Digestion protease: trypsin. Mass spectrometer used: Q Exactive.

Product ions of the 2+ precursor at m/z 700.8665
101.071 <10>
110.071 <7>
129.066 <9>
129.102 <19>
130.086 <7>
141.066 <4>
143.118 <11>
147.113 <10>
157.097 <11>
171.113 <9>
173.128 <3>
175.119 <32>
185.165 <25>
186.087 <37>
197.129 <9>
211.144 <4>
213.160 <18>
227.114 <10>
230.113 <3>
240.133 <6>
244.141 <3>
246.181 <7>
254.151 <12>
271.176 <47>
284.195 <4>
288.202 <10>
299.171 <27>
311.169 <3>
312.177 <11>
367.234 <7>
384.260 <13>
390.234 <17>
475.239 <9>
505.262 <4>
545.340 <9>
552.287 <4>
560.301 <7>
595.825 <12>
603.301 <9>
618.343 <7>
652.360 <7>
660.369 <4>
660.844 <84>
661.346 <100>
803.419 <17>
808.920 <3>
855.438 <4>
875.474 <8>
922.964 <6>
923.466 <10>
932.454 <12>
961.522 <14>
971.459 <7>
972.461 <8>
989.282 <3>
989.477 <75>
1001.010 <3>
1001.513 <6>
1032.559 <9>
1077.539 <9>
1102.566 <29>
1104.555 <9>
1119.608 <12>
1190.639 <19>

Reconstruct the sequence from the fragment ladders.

The precursor at m/z 700.8665 with charge 2+ has a neutral mass of 1399.718 Da.

y ladder (C-terminus first), start = water + proton (19.018):
y1 175.119: +156.101 = R
y2 312.177: +137.058 = H
y3 475.239: +163.062 = Y
y4 603.301: +128.062 = Q
y6 803.419: +200.118 = maybe L/I + S, or T + V; order not shown
y7 932.454: +129.035 = E
y8 989.477: +57.023 = G
y9 1102.566: +113.089 = L/I
Delta mass, final y ion to intact peptide (MH+): 298.16 = unidentified residues

b ions in order from the N-terminus, measured from a proton (1.007):
b? 129.066: +128.059 = maybe Q, or A + G; order not shown
b? 186.087: +57.021 = G
b? 299.171: +113.084 = L/I

These singly charged ions give only part of the sequence: <gap 128.059>GLLGE<gap 200.118>QYHR. L = Leu or Ile.

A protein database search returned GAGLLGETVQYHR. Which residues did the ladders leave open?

The gap of 128.059 is GA, calculated 128.059.
The gap of 200.118 is TV, calculated 200.116.
The whole peptide comes to 1399.721 Da, against 1399.718 measured.

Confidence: 99%
Fragment annotation: {"a2": 101.071, "imm H": 110.071, "b2": 129.066, "y1": 175.119, "b3": 186.087, "a4": 271.176, "int GLL": 284.195, "b4": 299.171, "y2": 312.177, "y3": 475.239, "y4": 603.301, "y6": 803.419, "y7": 932.454, "y8-18": 971.459, "y8-17": 972.461, "y8": 989.477, "y9": 1102.566}